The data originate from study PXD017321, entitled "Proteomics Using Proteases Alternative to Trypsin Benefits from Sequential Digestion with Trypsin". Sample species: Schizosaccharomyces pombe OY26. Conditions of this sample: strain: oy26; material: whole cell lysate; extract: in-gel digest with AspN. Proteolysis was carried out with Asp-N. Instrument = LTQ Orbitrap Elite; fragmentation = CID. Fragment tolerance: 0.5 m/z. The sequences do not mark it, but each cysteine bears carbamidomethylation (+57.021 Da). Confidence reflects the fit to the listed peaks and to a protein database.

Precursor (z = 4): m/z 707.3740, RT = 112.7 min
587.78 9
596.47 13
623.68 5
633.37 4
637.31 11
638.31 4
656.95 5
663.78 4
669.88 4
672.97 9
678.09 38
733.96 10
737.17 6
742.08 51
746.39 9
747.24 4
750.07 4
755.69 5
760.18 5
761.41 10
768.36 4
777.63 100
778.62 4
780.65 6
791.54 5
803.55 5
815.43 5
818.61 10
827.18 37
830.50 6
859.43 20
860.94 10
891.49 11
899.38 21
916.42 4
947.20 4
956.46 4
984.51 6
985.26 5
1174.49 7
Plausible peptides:
  DDRVFLIGEEVAQYNGAYKISRGLL: 0.99
Explained intensity: 77% | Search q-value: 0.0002 | From protein: Pyruvate dehydrogenase E1 component subunit beta, mitochondrial (pdb1, Q09171) | Precursor neutral mass: 2825.467 Da | Stretches of unproven order: D1-F5, N15-I20, S21-L25
Ion assignments: 587.78 [b10(2+)]; 596.47 [y11(2+)]; 633.37 [b5]; 637.31 [b11(2+)]; 672.97 [b12(2+)]; 678.09 [y12(2+)]; 742.08 [y13(2+)]; 746.39 [b6]; 747.24 [b6 isotope]; 761.41 [b20(3+)]; 777.63 [y14(2+)]; 818.61 [b14(2+)]; 827.18 [y15(2+)]; 859.43 [b7]; 891.49 [y16(2+)]; 899.38 [b8-NH3 or b24(3+)]; 916.42 [b8]; 984.51 [y18(2+)]; 1174.49 [b10]